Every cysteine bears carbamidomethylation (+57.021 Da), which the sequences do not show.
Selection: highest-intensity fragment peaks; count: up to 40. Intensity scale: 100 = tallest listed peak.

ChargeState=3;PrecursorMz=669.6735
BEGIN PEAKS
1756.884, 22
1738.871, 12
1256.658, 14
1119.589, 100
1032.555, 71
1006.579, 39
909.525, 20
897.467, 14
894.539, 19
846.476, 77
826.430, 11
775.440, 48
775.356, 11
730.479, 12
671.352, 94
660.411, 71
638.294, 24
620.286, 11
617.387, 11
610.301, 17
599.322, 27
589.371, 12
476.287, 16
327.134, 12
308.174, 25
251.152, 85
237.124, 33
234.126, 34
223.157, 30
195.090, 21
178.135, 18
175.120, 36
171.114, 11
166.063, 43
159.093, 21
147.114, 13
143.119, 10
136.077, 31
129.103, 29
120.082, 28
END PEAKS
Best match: LHGLGDTGHSWADALSTIR
Reliability: high, 99%
Precursor error: +0.8 ppm | Share of listed intensity explained: 55% | Observed mass: 2005.999 Da | Residues the ladder does not order: L1-H2, L4-G8, S16-I18
Interpreted peaks: y1 175.120, y4 476.287, y5 589.371, y6 660.411, y7 775.440, y8 846.476, y9 1032.555, y10 1119.589, y11 1256.658, y17 1756.884, b2 251.152, b3 308.174, y17-H2O 1738.871, a2 223.157, internal-GL-CO 143.119, internal-GL 171.114, internal-HG 195.090, immonium W 159.093

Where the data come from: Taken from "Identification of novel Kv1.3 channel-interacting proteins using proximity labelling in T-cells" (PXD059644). The sample material stems from Homo sapiens. Conditions of this sample: strain: Jurkat clone E6-1; material: cells; medium: RPMI-1640 with 10% FBS. Cleavage enzyme: trypsin. The peptides were measured on Q Exactive. Fragments with a clear isotope pattern were recalculated as singly charged ions.